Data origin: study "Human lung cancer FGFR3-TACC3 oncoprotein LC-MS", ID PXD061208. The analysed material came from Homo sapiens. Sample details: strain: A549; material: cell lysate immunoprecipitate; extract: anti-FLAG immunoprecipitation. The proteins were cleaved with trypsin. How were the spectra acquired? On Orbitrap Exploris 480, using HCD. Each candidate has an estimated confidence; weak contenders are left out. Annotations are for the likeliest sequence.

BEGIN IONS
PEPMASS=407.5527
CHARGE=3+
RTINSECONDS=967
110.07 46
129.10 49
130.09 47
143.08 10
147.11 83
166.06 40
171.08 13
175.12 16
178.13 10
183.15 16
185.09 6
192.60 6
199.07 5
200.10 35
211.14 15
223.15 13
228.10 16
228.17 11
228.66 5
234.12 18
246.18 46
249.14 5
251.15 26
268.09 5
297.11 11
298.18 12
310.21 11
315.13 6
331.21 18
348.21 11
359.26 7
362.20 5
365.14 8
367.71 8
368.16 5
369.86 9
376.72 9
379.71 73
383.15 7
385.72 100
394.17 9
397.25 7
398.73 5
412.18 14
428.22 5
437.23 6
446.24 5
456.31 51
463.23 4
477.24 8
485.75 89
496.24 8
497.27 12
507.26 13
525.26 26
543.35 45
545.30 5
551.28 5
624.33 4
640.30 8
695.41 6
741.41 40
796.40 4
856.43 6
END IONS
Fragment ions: 110.07 -> immonium H, 175.12 -> y_1+, 223.15 -> a_2+, 251.15 -> b_2+, 331.21 -> y_3+, 348.21 -> b_3+, 369.86 -> y_10+++, 379.71 -> y_7++, 428.22 -> y_4-H2O+, 437.23 -> y_8++, 446.24 -> y_4+, 463.23 -> b_4+, 477.24 -> y_9-NH3++, 485.75 -> y_9++, 545.30 -> y_5+, 640.30 -> PDGRVD internal, 741.41 -> y_7-NH3+, 856.43 -> y_8-NH3+
Interpretation: IHPDGRVDGVR 0.99
Mods: none
Monoisotopic mass: 1219.6422 Da
Precursor error: -4.8 ppm
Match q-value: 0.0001
From protein: Fibroblast growth factor 2 (FGF2, P09038)
Protein positions: 176-186
Organism: Homo sapiens
Measured neutral mass: 1219.636 Da
Order not shown by the fragments: G5-R6, G9-V10